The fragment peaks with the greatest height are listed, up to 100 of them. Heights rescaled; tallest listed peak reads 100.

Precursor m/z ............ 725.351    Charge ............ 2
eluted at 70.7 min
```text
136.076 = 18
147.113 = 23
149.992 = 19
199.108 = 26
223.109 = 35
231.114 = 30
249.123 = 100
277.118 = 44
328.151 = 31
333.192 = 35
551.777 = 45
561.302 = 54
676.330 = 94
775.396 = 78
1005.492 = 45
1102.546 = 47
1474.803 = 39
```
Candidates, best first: {"EFAPTEVN[Deamidated]DIWK": 0.99}
Molecular formula: C67H96N14O22 | Bonds covered: 8 of 11 | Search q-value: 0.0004 | Protein: Kelch-like protein 41 (Klhl41, A2AUC9) | Location: 559-570 | Taxon: Mus musculus | Precursor neutral mass: 1448.687 Da | Stretches of unproven order: E1-F2, T5-E6, D9-I10
Fragment assignments: 249.123 = a2, 676.330 = y5, 775.396 = y6, 561.302 = y4, 1102.546 = y9, 551.777 = y9^2+, 1005.492 = y8, 277.118 = b2, 333.192 = y2, 328.151 = int. PTE, 199.108 = int. PT, 147.113 = y1

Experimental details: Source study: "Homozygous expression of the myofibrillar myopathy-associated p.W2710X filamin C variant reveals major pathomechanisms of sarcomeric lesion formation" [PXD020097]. The sample was taken from Mus musculus. The sample: material: soleus muscle fiber sarcoplasm, laser-microdissected; extract: tryptic digest. The peptides result from digestion with trypsin. Spectrometer: Q Exactive.